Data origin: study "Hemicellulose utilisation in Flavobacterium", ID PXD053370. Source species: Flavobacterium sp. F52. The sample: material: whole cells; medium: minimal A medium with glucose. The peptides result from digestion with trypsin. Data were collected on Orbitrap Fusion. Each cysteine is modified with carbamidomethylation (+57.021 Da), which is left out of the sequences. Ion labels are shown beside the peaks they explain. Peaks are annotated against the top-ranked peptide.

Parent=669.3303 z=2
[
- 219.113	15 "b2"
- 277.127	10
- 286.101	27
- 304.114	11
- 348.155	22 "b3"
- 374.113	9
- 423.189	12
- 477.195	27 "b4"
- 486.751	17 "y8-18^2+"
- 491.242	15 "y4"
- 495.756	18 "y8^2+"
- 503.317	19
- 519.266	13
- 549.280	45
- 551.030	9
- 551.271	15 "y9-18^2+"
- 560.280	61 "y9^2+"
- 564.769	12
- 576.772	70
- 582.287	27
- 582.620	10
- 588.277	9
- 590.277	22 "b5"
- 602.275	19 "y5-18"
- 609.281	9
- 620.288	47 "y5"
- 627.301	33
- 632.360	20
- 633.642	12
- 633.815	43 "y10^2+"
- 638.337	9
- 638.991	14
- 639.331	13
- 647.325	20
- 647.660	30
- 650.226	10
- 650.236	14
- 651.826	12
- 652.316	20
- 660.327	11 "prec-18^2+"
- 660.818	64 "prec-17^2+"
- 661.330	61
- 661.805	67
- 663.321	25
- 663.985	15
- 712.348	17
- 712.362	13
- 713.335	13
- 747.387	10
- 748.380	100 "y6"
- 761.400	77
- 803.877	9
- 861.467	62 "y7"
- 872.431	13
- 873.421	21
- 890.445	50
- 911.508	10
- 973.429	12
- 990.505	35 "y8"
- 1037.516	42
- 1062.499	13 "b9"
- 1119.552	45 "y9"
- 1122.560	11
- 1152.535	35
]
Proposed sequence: AFEELKENTEK
Conf.: very high
Backbone bonds with an ion: 8 of 10; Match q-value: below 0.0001; Order not shown by the fragments: N8-T9, E10-K11